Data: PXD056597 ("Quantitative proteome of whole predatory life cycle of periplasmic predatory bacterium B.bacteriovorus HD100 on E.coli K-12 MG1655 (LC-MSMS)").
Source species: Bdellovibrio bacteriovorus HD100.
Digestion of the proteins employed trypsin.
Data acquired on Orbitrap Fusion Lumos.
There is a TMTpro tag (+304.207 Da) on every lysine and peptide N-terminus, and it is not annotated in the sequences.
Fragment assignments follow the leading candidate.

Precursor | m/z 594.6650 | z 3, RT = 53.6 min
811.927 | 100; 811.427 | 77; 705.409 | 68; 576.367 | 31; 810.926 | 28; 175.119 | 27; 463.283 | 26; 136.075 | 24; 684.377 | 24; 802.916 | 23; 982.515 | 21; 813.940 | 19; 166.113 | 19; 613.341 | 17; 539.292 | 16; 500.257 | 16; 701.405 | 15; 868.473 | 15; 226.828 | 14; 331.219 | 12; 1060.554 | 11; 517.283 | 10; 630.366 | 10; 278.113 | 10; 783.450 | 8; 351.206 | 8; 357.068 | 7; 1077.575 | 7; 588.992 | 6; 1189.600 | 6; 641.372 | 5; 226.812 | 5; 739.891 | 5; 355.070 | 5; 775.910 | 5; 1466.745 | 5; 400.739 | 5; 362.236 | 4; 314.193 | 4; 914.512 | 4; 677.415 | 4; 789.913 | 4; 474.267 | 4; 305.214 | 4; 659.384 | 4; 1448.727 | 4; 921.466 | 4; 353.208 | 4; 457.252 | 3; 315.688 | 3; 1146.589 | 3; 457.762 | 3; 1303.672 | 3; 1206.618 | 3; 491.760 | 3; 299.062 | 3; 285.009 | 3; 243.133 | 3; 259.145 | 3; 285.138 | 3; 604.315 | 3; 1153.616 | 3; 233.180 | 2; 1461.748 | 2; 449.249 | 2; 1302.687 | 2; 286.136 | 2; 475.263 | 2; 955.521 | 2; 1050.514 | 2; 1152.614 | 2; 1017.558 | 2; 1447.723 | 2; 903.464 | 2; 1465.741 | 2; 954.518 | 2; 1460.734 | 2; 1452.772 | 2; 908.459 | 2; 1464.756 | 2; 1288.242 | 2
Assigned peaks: 175.119 [y1], 331.219 [y2], 166.113 [y2++], 517.283 [y4], 259.145 [y4++], 630.366 [y5], 315.688 [y5++], 701.405 [y6], 351.206 [y6++], 400.739 [y7++], 914.512 [y8], 457.762 [y8++], 1077.575 [y9], 539.292 [y9++], 1206.618 [y10], 362.236 [b1], 463.283 [b2], 576.367 [b3], 705.409 [b4], 868.473 [b5], 982.515 [b6], 1152.614 [b8], 314.193 [y2-NH3], 500.257 [y4-NH3], 613.341 [y5-NH3], 684.377 [y6-NH3], 783.450 [y7-NH3], 449.249 [y8-NH3++], 1060.554 [y9-NH3], 1189.600 [y10-NH3], 1302.687 [y11-NH3], 677.415 [a4], 954.518 [a6], 588.992 [precursor-NH3+++], 243.133 [int IE], 278.113 [int YN], 136.075 [immonium Y], 305.214 [tag ion], 1153.616 [b8 13C]
Ranked matches:
#1 GTIEYNVALGERR: secure, 99%
Monoisotopic mass: 1780.9756 Da | Intensity explained: 55% | Cleavages seen: 11 of 12 | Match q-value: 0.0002 | Neutral mass: 1780.973 Da